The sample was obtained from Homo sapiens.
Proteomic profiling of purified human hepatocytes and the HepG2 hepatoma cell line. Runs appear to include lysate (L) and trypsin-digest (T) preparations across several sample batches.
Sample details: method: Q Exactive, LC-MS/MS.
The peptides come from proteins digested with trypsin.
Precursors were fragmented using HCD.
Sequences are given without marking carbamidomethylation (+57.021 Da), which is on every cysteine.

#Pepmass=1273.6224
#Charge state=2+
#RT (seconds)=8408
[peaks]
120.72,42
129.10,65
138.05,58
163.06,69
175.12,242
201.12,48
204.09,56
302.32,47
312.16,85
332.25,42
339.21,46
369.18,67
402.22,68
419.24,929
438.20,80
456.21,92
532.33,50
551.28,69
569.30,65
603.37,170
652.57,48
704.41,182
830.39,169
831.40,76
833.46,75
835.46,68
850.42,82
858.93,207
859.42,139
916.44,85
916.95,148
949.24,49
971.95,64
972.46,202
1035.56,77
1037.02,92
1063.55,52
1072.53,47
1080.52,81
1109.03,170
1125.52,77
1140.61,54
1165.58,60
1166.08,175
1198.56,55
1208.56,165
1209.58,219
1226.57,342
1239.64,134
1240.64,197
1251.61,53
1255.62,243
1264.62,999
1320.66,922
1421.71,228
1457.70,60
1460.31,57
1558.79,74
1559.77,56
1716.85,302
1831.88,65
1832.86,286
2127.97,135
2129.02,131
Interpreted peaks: 175.12 (y1 +R), 419.24 (y3 +PF), 532.33 (y4 +I), 603.37 (y5 +A), 704.41 (y6 +T), 833.46 (y7 +E), 1320.66 (y12), 1421.71 (y13 +T), 1558.79 (y14 +H), 1716.85 (y16 +GT), 858.93 (y16²⁺), 1831.88 (y17 +N[Deamidated]), 916.44 (y17²⁺), 1037.02 (y19²⁺ +LQ), 1080.52 (y20²⁺ +S), 1109.03 (y21²⁺ +G), 1165.58 (y22²⁺ +I), 830.39 (b8), 1125.52 (b11 +GTH), 1226.57 (b12 +T), 972.46 (b19²⁺), 2127.97 (b21 +AI), 402.22 (y3-NH3), 850.42 (y16-NH3²⁺), 971.95 (y18-NH3²⁺), 312.16 (b3-H2O), 369.18 (b4-H2O), 456.21 (b5-H2O), 569.30 (b6-H2O), 1208.56 (b12-H2O), 1264.62 (prec-H2O²⁺), 201.12 (internal-SI), 916.95 (y17²⁺ iso1)
Suggested sequence: ESIGSLQN[Deamidated]GTHTPSTAMETAIPFR (very strong, 99%)
Elemental formula: C108H172N30O39S
Bond coverage: 15 of 23
Organism: Homo sapiens
Precursor neutral mass: 2545.230 Da